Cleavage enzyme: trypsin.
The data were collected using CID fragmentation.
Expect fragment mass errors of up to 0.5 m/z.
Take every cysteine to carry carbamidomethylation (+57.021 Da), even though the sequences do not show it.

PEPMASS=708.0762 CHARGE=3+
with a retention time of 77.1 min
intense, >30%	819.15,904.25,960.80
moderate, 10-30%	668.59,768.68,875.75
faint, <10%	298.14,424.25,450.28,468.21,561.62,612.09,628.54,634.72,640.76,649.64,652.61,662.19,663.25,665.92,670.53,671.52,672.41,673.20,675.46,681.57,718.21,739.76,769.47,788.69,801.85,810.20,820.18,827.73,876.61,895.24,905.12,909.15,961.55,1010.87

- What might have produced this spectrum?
  TTLGITTVLTMTTLSTIARK (99%)

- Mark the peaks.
  298.14 (b3-H2O), 468.21 (b5-H2O), 561.62 (y10(2+)), 612.09 (y11(2+)), 668.59 (y12(2+)), 675.46 (y6), 718.21 (y13(2+)), 768.68 (y14(2+)), 788.69 (y7), 819.15 (y15(2+)), 875.75 (y16(2+)), 904.25 (y17(2+)), 960.80 (y18(2+))

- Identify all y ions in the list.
  y6, y7, y10, y11, y12, y13, y14, y15, y16, y17 and y18.